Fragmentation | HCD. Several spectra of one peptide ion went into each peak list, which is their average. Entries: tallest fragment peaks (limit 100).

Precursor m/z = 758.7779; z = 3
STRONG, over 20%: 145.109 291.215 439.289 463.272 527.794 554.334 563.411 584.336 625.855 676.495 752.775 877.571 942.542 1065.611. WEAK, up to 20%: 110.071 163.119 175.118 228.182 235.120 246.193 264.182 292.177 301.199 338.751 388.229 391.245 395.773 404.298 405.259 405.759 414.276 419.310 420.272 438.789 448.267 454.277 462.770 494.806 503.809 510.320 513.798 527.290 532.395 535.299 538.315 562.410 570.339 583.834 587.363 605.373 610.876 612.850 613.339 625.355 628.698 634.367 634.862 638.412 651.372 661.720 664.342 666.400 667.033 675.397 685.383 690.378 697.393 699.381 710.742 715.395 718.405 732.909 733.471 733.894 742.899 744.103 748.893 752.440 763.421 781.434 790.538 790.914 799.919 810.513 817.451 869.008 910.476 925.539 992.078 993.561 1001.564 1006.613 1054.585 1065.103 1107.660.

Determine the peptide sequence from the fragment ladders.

Precursor m/z = 758.7779, charge = 3+, neutral mass = 2273.312 Da.

y series, C-terminal residue first, counted from water plus a proton (19.018):
y1 291.215: +272.197 = K(+144.10)
y2 563.411: +272.196 = K(+144.10)
y3 676.495: +113.084 = L/I
y4 790.538: +114.043 = N
y5 877.571: +87.033 = S
y6 1006.613: +129.042 = E
y7 1107.660: +101.047 = T
How far from the last y ion to MH+? 1166.66 = a gap, left open

b series (read from the N-terminus; start 1.007, a proton):
b1 292.177: +291.170 = F with the terminal +144.10
b2 391.245: +99.068 = V
b3 538.315: +147.070 = F
b4 810.513: +272.198 = K(+144.10)
b5 925.539: +115.026 = D
b6 1054.585: +129.046 = E

Between the cleavages of b 1054.585 and y 1107.660, by the precursor mass: 113.08 = L/I

The matching peptide is (+144.10)-FVFK(+144.10)DEITESNIK(+144.10)K(+144.10); 2273.312 Da is its calculated mass. Note that the steps do not separate L from I.

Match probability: 0.99
Assigned peaks:
y1 291.215
y2 563.411
y3 676.495
y3++ 338.751
y4 790.538
y4++ 395.773
y5 877.571
y5++ 439.289
y6 1006.613
y6++ 503.809
y7 1107.660
y7++ 554.334
y8++ 610.876
y9++ 675.397
y10++ 732.909
y11++ 869.008
y12++ 942.542
y12+++ 628.698
y13++ 992.078
y13+++ 661.720
b1 292.177
b2 391.245
b3 538.315
b4 810.513
b4++ 405.759
b5 925.539
b5++ 463.272
b6 1054.585
b6++ 527.794
b7++ 584.336
b8++ 634.862
b9++ 699.381
b10++ 742.899
b11++ 799.919
y6-H2O++ 494.806
b8-H2O++ 625.855
b9-H2O++ 690.378
b10-H2O++ 733.894
b11-H2O++ 790.914
a1 264.182
a3 510.320
prec-H2O+++ 752.775
K(+144.10)D internal 388.229
FK(+144.10) internal 420.272
FK(+144.10)D internal 535.299
SNIK(+144.10) internal 587.363
VFK(+144.10)D internal 634.367
FK(+144.10)DE internal 664.342
whole tag 145.109